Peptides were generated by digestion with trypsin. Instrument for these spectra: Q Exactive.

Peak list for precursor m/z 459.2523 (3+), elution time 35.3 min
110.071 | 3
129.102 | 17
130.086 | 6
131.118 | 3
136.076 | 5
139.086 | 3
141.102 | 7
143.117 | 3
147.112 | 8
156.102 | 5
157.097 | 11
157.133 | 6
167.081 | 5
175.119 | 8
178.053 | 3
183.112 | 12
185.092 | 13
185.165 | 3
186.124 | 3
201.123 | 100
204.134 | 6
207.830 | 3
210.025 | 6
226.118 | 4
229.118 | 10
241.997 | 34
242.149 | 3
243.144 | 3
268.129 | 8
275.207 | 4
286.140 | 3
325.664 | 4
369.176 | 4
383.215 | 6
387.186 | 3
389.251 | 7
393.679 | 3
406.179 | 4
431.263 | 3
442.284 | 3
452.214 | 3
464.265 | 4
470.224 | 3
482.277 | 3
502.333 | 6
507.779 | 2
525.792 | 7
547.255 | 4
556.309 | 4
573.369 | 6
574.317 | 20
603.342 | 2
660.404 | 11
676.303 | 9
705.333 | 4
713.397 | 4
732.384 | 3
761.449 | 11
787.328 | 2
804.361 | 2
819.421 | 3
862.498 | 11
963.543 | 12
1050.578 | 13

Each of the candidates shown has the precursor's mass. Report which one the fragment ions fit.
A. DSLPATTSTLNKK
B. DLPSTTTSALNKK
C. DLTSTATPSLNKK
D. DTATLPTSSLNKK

B. How many b and y ions does each candidate match? 6 for A, 14 for B, 6 for C and 4 for D.

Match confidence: 0.99
Marked peaks:
- 201.123: a2
- 574.317: y11(2+)
- 129.102: y1-H2O
- 185.092: int PS
- 1050.578: y10
- 963.543: y9
- 862.498: y8
- 660.404: y6
- 157.097: int PS-CO
- 761.449: y7
- 229.118: b2
- 147.112: y1
- 268.129: int PST-H2O
- 389.251: y3
- 525.792: y10(2+)
- 502.333: y4
- 130.086: y1-NH3
- 383.215: y11(3+)
- 573.369: y5
- 167.081: int PS-H2O
- 275.207: y2
- 243.144: int NK
- 482.277: y9(2+)
- 286.140: int PST
- 387.186: int PSTT